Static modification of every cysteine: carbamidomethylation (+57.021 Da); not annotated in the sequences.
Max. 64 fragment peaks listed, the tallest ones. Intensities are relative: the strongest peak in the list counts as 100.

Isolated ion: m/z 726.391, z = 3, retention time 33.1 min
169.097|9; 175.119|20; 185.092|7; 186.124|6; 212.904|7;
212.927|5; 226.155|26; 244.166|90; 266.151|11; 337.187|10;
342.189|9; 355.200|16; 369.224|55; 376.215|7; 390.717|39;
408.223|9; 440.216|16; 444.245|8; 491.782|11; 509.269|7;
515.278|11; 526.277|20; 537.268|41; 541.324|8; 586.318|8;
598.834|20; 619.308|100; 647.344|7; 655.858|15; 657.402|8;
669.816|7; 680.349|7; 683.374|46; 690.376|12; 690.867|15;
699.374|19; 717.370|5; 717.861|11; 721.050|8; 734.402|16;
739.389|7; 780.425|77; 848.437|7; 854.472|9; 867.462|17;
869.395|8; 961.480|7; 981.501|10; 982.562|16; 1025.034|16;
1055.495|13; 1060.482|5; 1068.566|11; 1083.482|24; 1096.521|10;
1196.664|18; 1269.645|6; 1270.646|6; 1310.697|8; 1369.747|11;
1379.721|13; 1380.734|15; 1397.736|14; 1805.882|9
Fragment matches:
244.166	y2
780.425	y8
369.224	b7-NH3^2
683.374	y7
537.268	internal PPAAAE
390.717	y8^2
226.155	y2-H2O
598.834	b11^2
699.374	b13^2
1196.664	b11
867.462	y9
440.216	internal PAAAE
355.200	y3-H2O
982.562	b9
1025.034	y20^2
1380.734	b13-H2O+i
655.858	b12^2
690.867	b13-NH3^2
1397.736	b13
1379.721	b13-H2O
690.376	b13-H2O^2
266.151	internal PPA
491.782	b9^2
515.278	y5
1369.747	a13
337.187	internal PPAA
1096.521	y11
981.501	y10
408.223	internal PPAAA
342.189	y7^2
169.097	b2-NH3
657.402	b6
1310.697	b12
444.245	y4
586.318	y6
541.324	b10^2
739.389	b14-NH3^2
185.092	internal SP
647.344	b12-NH3^2
186.124	b2
Candidates, best first:
- KGTTLRPVEVDNSPPAAAEPK, 99%
Molecular formula: C94H157N27O32; Calculated mass: 2176.1488 Da; Protein match: Neural Wiskott-Aldrich syndrome protein (DPMN_016775, A0A9D4S7H5); Protein positions: 442-462; Species: Dreissena polymorpha; Residues whose order the peaks leave open: T3-R6, P7-E9, A18-E19, P20-K21

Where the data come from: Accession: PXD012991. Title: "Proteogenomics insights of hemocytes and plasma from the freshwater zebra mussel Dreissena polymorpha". The sample is from Dreissena polymorpha. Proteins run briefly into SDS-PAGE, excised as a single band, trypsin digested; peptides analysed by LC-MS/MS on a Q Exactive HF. Enzymatic digestion was performed using trypsin.